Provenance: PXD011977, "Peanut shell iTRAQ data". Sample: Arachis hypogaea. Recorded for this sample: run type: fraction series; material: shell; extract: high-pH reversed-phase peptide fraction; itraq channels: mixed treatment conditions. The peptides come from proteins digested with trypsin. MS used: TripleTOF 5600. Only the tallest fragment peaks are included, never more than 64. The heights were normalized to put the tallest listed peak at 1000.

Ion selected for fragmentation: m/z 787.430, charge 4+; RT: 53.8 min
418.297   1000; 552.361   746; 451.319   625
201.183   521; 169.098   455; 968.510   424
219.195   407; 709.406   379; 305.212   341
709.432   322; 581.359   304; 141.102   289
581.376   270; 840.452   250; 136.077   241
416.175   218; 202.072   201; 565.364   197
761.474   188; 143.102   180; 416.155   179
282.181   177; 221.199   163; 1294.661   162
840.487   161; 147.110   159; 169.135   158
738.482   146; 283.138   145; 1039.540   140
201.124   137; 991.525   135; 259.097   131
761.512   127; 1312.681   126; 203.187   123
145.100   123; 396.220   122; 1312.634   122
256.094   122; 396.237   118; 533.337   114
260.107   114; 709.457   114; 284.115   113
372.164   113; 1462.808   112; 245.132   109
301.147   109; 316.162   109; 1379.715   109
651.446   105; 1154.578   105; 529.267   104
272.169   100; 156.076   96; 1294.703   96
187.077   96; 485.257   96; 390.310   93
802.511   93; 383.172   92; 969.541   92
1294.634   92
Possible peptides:
1. [iTRAQ8plex]-LYQMQAN[Deamidated]GTLLFPAINVNDSVTK[iTRAQ8plex] 0.95
Modifications: an iTRAQ 8-plex tag on the N-terminus, deamidation on N7 and an iTRAQ 8-plex tag on K23; Theoretical neutral mass: 3145.6943 Da; Bonds covered: 11 of 22; From protein: Adenosylhomocysteinase (Ahy_B03g061767, A0A444ZRU7); Residues: 213-235
Assigned peaks:
Y immonium 136.077
int PAI 282.181
whole tag 305.212
int FPA 316.162
int PAIN 396.220
int VNDS 416.175
b1 418.297
y1 451.319
y2 552.361
b2 581.359
y3 651.446
b3 709.406
b4 840.452
b5 968.510
b6 1039.540
b7 1154.578
b9-H2O 1294.634
b9 1312.634